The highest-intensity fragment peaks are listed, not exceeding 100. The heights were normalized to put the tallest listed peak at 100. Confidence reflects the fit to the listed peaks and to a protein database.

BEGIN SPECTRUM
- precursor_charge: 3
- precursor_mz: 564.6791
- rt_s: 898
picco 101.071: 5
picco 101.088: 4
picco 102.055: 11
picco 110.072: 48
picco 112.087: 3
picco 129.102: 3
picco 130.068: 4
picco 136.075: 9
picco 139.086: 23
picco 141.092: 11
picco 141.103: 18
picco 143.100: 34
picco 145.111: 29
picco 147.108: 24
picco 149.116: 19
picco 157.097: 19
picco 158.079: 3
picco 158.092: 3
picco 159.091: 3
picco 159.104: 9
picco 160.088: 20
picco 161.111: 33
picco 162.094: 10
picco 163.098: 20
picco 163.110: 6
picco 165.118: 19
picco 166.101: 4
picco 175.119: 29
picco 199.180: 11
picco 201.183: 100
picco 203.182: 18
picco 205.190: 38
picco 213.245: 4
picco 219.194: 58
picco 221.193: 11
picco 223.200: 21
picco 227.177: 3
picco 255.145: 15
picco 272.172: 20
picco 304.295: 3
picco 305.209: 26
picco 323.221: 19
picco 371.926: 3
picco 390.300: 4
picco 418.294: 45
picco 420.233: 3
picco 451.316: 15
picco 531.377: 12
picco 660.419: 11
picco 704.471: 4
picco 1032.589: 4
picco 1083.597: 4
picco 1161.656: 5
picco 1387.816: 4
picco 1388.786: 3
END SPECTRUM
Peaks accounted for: immonium Q 101.071 | immonium E 102.055 | immonium R-NH3 112.087 | y1-NH3 158.092 | y1 175.119 | y2-NH3 255.145 | y2 272.172 | a1 390.300 | b1 418.294 | b2 531.377 | b3 660.419 | y3 704.471 | y7 1161.656
Likeliest peptide: [iTRAQ8plex]-LIEAQEK[iTRAQ8plex]PR
Certainty: 99%
Mods: an iTRAQ 8-plex tag on the N-terminus and an iTRAQ 8-plex tag on K7
Molecular formula: C61[13C]14H130N20[15N]2O21
Calculated monoisotopic mass: 1691.0191 Da
Intensity explained: 19%
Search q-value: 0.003

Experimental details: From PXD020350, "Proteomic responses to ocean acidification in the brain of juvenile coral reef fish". The sample was sourced from Acanthochromis polyacanthus. The study examines how elevated CO2 (short-term, long-term developmental and inter-generational exposure) affects the brain proteome of 5-week-old juvenile spiny damselfish whose parents were either behaviourally sensitive or tolerant to elevated CO2. Pools of three brains per treatment and parental phenotype were labelled with iTRAQ 8-plex, giving two experiments (two family lines) each mixing four CO2 treatments for two parental phenotypes. Recorded for this sample: material: whole brain; time: juvenile, 5 weeks old; extract: protein, tryptic peptides, SCX fractionated; mixed channels: control and elevated CO2 (short-term, long-term, inter-generational) for sensitive and tolerant parental phenotypes. Digested with trypsin. MS/MS acquired on Q Exactive HF.